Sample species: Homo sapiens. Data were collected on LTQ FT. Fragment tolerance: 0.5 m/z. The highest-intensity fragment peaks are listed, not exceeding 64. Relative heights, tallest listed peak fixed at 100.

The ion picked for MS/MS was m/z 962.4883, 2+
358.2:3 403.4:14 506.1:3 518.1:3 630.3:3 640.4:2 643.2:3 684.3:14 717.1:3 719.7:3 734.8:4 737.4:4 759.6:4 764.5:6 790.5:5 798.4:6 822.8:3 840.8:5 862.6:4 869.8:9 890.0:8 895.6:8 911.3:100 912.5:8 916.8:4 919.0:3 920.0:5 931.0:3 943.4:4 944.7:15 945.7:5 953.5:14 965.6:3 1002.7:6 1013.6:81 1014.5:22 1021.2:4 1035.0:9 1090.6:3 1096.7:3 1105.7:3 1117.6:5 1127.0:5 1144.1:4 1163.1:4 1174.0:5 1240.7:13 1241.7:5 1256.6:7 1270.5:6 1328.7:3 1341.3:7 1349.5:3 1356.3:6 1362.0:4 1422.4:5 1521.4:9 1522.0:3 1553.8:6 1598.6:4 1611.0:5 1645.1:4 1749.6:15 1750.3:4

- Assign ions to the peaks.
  [(403.4, "y3 +DLR"), (1013.6, "y8"), (1240.7, "y10 +NI"), (684.3, "b6"), (798.4, "b7 +N"), (911.3, "b8 +I"), (1749.6, "b15"), (953.5, "precursor-H2O++"), (1014.5, "y8 M+1"), (1241.7, "y10 M+1")]

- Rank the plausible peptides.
  #1 (-17.03)-C(+57.02)LAQEVNIPDWIVDLR (prob. 0.99)